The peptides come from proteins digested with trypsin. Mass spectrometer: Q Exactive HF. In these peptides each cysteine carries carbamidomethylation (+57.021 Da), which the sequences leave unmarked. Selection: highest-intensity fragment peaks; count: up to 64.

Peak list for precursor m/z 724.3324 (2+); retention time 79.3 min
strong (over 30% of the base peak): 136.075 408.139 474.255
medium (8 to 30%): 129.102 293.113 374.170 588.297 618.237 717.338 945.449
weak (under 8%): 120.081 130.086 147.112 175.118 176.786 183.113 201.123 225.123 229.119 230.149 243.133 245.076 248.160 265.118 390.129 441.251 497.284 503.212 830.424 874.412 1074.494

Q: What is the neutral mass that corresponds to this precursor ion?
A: First m/z − 1.00728, then × 2: 1446.650 Da.

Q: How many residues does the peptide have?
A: The peptide has 12 residues.

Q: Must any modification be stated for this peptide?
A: Yes. What should be reported: cyclisation to pyroglutamate on the N-terminus.

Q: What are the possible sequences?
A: [Gln->pyro-Glu]-QVYEDLENPETK
Assignment confidence: firm, 99%

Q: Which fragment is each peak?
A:
- y1-H2O, 129.102
- y1-NH3, 130.086
- imm. Y, 136.075
- y1, 147.112
- a2, 183.113
- int DL-CO, 201.123
- int LE-H2O, 225.123
- int DL, 229.119
- y2-H2O, 230.149
- int LE, 243.133
- int ED, 245.076
- y2, 248.160
- int YE-CO, 265.118
- int YE, 293.113
- b3, 374.170
- int YED-H2O, 390.129
- int YED, 408.139
- y4, 474.255
- b4, 503.212
- y5, 588.297
- b5, 618.237
- y6, 717.338
- y7, 830.424
- y8, 945.449
- y9, 1074.494

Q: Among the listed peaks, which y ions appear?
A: y1, y2, y4, y5, y6, y7, y8 and y9.

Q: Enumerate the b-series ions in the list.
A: b3, b4 and b5.

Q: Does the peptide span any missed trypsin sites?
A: No missed sites.